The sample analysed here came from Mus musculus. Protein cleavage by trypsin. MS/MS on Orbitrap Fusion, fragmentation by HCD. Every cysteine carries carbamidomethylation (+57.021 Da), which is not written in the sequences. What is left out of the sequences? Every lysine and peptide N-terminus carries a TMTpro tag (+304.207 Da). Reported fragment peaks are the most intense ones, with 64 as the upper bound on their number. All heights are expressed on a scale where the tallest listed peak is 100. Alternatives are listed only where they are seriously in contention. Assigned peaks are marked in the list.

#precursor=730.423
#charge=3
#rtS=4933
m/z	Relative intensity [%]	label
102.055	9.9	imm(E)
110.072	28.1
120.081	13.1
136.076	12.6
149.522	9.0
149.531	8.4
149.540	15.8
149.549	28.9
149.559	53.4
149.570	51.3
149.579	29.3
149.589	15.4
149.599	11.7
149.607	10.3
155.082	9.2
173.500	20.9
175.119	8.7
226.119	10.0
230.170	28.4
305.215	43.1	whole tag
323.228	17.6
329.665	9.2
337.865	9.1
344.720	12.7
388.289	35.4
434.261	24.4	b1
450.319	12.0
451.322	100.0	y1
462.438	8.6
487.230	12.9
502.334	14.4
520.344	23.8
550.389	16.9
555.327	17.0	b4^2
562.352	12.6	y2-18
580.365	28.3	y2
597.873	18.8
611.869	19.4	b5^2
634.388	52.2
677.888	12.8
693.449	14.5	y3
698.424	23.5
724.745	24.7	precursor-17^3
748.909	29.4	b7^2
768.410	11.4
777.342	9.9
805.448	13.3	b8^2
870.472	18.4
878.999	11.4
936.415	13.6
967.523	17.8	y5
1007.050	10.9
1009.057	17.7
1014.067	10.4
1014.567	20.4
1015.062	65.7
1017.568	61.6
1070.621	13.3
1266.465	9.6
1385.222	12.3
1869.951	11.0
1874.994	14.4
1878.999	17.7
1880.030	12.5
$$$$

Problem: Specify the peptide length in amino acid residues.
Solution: 10 residues in total.

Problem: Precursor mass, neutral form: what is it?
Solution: The neutral mass is 2188.247 Da, from (m/z − 1.00728) × 3.

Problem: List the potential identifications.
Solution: EKENLCNLEK - 90%